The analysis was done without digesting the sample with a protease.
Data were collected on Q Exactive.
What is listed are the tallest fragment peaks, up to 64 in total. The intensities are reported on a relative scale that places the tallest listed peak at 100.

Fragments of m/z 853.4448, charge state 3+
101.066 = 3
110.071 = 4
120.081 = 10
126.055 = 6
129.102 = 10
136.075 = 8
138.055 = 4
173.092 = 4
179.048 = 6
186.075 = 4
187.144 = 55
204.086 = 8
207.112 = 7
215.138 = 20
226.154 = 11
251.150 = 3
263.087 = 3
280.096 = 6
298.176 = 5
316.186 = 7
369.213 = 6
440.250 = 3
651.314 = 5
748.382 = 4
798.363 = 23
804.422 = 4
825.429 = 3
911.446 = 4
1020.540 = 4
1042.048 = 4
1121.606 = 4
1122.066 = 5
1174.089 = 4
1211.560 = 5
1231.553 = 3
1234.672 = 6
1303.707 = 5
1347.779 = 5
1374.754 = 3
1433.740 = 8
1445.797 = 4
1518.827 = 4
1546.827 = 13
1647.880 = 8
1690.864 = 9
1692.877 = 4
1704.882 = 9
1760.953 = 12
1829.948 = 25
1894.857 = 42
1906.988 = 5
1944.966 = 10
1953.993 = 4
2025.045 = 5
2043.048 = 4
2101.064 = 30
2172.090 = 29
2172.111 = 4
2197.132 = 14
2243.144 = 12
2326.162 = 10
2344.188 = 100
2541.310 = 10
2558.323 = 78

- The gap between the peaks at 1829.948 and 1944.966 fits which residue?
  The distance between the peaks is 115.018, which fits the residue mass of aspartate (D), 115.027.

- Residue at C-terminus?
  E, glutamate.

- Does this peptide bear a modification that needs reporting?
  No.

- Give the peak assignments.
  263.087 (y2 +DE), 798.363 (y6), 911.446 (y7 +L), 1211.560 (y10 +GNE), 1692.877 (y14), 1829.948 (y15 +H), 1944.966 (y16 +D), 2101.064 (y18 +GV), 2172.111 (y19 +A), 2243.144 (y20 +A), 1122.066 (y20^2), 748.382 (y20^3), 2344.188 (y21 +T), 215.138 (b2 +TI), 316.186 (b3 +T), 1121.606 (b11), 1234.672 (b12 +I), 1347.779 (b13 +L), 1518.827 (b15 +GN), 1647.880 (b16 +E), 1760.953 (b17 +L), 1042.048 (y18-H2O^2), 2326.162 (y21-H2O), 298.176 (b3-H2O), 369.213 (b4-H2O), 440.250 (b5-H2O), 187.144 (a2), 2558.323 (parent), 173.092 (int TA), 226.154 (int PK), 651.314 (int PKFYD), 110.071 (immonium H), 120.081 (immonium F), 136.075 (immonium Y)

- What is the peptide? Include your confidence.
  TITAAGVDHRVILGNELPKFYDE - 0.99